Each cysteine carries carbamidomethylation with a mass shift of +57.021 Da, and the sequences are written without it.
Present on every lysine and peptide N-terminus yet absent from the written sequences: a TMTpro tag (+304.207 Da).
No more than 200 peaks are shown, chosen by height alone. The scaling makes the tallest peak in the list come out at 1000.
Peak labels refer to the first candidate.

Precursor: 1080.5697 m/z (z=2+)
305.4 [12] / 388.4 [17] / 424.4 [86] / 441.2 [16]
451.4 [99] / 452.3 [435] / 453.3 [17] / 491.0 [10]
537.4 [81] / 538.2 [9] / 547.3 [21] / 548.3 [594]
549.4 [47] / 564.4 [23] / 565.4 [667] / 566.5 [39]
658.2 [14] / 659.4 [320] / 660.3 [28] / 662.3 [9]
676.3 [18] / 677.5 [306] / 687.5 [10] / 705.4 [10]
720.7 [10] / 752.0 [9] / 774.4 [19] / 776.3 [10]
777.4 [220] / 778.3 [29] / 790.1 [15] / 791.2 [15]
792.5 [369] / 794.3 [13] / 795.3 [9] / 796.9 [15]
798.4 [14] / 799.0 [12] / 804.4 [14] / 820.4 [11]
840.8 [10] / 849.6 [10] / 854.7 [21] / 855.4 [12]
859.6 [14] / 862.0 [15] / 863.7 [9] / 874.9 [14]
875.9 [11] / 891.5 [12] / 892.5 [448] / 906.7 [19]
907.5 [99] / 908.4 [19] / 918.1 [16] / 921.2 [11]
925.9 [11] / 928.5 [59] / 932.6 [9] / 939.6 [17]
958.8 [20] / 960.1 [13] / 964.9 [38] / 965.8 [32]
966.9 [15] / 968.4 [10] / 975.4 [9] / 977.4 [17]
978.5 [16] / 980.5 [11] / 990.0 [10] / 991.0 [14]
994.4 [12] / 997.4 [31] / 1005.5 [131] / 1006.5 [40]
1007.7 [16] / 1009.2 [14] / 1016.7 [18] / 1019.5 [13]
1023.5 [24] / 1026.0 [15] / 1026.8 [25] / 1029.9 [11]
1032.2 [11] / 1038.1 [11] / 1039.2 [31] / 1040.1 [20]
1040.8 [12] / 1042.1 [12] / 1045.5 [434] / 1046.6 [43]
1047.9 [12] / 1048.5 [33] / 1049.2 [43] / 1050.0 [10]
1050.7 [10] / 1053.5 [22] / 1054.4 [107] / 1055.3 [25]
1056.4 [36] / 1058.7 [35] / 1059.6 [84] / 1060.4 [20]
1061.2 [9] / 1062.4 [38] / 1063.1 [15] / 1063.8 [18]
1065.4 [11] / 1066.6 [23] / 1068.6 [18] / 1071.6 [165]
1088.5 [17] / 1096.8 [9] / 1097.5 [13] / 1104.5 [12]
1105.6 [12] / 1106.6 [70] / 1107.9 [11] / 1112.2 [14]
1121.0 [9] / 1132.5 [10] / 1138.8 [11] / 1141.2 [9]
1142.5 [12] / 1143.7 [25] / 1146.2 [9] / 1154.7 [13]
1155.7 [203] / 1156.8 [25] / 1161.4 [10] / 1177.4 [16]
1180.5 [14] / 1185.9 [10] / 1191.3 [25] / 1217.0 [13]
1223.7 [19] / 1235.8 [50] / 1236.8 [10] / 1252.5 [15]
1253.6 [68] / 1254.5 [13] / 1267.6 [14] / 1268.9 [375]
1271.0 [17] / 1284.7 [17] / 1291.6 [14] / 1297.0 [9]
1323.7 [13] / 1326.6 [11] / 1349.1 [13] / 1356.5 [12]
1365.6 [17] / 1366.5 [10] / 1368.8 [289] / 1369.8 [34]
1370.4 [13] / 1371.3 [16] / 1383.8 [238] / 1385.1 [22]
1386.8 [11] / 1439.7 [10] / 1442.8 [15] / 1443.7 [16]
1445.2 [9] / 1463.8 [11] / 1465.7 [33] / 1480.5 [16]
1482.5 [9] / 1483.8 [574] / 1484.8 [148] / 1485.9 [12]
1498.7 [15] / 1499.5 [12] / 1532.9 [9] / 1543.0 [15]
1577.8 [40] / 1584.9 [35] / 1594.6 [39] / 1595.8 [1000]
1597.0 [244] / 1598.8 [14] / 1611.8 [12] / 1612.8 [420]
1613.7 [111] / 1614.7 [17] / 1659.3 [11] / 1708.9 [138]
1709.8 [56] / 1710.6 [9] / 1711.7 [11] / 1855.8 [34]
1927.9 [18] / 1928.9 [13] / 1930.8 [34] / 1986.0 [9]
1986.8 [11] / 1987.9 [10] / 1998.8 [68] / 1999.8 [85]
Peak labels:
- 451.4: y1
- 548.3: y2
- 677.5: y3
- 792.5: y4
- 907.5: y5
- 1054.4: y6
- 1155.7: y7
- 1268.9: y8
- 1383.8: y9
- 1595.8: y11
- 1708.9: y12
- 452.3: b1
- 565.4: b2
- 777.4: b4
- 892.5: b5
- 1005.5: b6
- 1106.6: b7
- 1253.6: b8
- 1368.8: b9
- 1483.8: b10
- 1612.8: b11
- 1577.8: y11-H2O
- 547.3: b2-H2O
- 1235.8: b8-H2O
- 1465.7: b10-H2O
- 424.4: a1
- 537.4: a2
- 1584.9: a11
- 1071.6: prec-H2O 2+
- 453.3: b1 M+1
- 549.4: y2 M+1
- 566.5: b2 M+1
- 778.3: b4 M+1
- 908.4: y5 M+1
- 1006.5: b6 M+1
- 1055.3: y6 M+1
- 1156.8: y7 M+1
- 1236.8: b8-H2O M+1
- 1254.5: b8 M+1
- 1369.8: b9 M+1
- 1484.8: b10 M+1
- 1597.0: y11 M+1
- 1613.7: b11 M+1
Peptide matches:
#1 FIPDDITFDDEPK: 0.99
Modified residues: only the fixed ones
Error: -1.6 ppm
Explained intensity: 70%
Cleavages seen: 11 of 12
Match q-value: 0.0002
Protein: ESF1 homolog (ESF1, Q9H501)
Species: Homo sapiens
Order taken from the database: P3-D4

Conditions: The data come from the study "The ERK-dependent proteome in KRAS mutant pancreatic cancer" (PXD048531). The sample originates from Homo sapiens. Urea lysis, reduction/alkylation, LysC/trypsin digestion, TMTpro 16-plex labelling, high-pH RP fractionation (24 proteome fractions; Fe-NTA then TiO2 phosphoenrichment), nanoLC C18 120 min on Orbitrap Fusion Lumos, SPS-MS3 for proteome, HCD MS2 for phosphoproteome. Experimental condition: material: cultured cells; health: pancreatic ductal adenocarcinoma (KRAS mutant); extract: total peptides (global proteome); multiplexed conditions: SCH772984 1 uM vs vehicle (DMSO), 1 h and 24 h; fraction: 16. The digesting enzyme was trypsin. MS instrument: Orbitrap Fusion Lumos | fragmentation: CID. MS2 resolution: low (0.5 m/z tolerance).